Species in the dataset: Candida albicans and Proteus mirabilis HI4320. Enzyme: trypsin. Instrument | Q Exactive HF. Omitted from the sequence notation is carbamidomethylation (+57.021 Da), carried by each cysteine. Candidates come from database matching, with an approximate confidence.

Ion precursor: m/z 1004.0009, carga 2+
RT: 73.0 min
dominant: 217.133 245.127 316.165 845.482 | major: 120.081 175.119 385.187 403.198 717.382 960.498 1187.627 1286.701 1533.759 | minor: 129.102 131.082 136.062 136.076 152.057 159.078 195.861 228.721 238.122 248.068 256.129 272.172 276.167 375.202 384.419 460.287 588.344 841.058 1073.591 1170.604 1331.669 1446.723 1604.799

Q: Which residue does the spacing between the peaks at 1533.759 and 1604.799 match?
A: The residue matching the gap of 71.040 is alanine (A), residue mass 71.037.

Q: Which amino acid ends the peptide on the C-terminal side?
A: R, arginine.

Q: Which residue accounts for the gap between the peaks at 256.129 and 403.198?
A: Delta = 147.069; match: phenylalanine (F) (residue mass 147.068).

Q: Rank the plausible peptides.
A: SAPFASCVNLDKEQLATR
Posterior probability: 0.99
Lower-ranked matches: none

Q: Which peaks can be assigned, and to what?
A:
| m/z | ion |
|---|---|
| 120.081 | immonium F |
| 131.082 | a2 |
| 159.078 | b2 |
| 175.119 | y1 |
| 217.133 | int(PF-CO) |
| 238.122 | b3-H2O |
| 245.127 | int(PF) |
| 248.068 | int(SC) |
| 256.129 | b3 |
| 276.167 | y2 |
| 316.165 | int(APF) |
| 375.202 | a4 |
| 385.187 | b4-H2O |
| 403.198 | b4 |
| 460.287 | y4 |
| 588.344 | y5 |
| 717.382 | y6 |
| 845.482 | y7 |
| 960.498 | y8 |
| 1073.591 | y9 |
| 1170.604 | y10-NH3 |
| 1187.627 | y10 |
| 1286.701 | y11 |
| 1446.723 | y12 |
| 1533.759 | y13 |
| 1604.799 | y14 |

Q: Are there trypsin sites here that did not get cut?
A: The enzyme failed to cut after K12, giving a count of 1.